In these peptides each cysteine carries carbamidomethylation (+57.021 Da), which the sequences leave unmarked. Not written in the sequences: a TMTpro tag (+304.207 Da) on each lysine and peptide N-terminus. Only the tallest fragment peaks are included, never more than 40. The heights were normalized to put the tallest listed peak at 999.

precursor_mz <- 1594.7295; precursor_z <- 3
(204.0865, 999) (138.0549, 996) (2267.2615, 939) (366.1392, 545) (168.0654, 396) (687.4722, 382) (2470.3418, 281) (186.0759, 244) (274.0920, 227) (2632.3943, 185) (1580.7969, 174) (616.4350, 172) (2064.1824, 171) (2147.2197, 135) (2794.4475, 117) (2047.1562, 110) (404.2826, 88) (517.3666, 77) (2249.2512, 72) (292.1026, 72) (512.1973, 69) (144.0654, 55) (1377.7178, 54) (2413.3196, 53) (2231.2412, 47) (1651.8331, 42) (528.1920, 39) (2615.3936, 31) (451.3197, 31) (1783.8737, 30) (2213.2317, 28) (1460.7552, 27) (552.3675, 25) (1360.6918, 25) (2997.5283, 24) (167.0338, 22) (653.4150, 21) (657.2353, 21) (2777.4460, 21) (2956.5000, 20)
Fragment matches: 138.0549: HexNAc fragment; 144.0654: HexNAc fragment; 168.0654: HexNAc-2H2O; 186.0759: HexNAc-H2O; 204.0865: HexNAc; 274.0920: NeuAc-H2O; 292.1026: NeuAc; 366.1392: HexHexNAc; 404.2826: b(1); 451.3197: y(1); 512.1973: HexHexNAcFuc; 517.3666: b(2); 528.1920: Hex2HexNAc; 552.3675: y(2); 616.4350: b(3); 653.4150: y(3); 657.2353: HexHexNAcNeuAc; 687.4722: b(4); 1360.6918: y(10)-17; 1377.7178: y(10); 2064.1824: Y0; 2267.2615: Y1; 2413.3196: Y1+Fuc; 2470.3418: Y2; 2632.3943: Y3; 2794.4475: Y4; 2956.5000: Y5
Candidate: VLVAPPSEEAN(+2715.96)TTK as its M+2 isotope
Estimated confidence: strong
PTMs: an N-glycan of composition HexNAc5Hex6Fuc1NeuAc2 on N11
Chemical formula: C183[13C]14H325N25[15N]4O104
Explained intensity: 89%
Backbone bonds with an ion: 7 of 13
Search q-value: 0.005
Observed mass: 4781.167 Da (M+2 peak)
Residues whose order the peaks leave open: P5-N11

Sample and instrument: The biological source of the sample is Rattus norvegicus. Sample conditions: material: hippocampus; time: young adult (8 weeks old at start); tmt mix: ethanol gavage and water gavage rats; fraction: 23. Protease: trypsin. These spectra were measured on Q Exactive HF.